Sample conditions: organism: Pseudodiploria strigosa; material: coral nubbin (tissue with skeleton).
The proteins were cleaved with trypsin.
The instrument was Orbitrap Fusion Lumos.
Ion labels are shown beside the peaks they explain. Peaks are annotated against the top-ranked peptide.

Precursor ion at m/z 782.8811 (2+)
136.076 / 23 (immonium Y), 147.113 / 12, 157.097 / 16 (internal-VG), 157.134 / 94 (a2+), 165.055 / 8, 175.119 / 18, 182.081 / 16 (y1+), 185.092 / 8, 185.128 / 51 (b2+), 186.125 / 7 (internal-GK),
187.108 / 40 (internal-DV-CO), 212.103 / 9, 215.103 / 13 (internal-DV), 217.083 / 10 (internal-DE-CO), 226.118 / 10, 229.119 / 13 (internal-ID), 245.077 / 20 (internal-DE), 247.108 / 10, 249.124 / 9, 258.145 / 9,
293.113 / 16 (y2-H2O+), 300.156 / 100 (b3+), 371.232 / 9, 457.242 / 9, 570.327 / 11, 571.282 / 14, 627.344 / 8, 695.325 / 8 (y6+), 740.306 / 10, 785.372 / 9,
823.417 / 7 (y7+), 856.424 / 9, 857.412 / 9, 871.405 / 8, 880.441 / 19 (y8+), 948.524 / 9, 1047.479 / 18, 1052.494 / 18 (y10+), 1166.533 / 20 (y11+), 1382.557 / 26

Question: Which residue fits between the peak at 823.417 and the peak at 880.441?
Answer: The spacing of 57.024 matches glycine (G), whose residue mass is 57.021.

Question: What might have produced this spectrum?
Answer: AIDVNGDGKVGLDEY
Estimated confidence: 99%
Not ruled out: none found

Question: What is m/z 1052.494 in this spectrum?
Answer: That's y10+ at m/z 1052.494, in other words the last 10 residues (GDGKVGLDEY), charge 1+.

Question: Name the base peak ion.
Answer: m/z 300.156 = b3+; the first 3 residues (AID), charge 1+.

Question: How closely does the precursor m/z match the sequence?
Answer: The calculated m/z comes out at 782.8781, for an error of +3.8 ppm.

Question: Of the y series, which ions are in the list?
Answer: y1, y6, y7, y8, y10 and y11.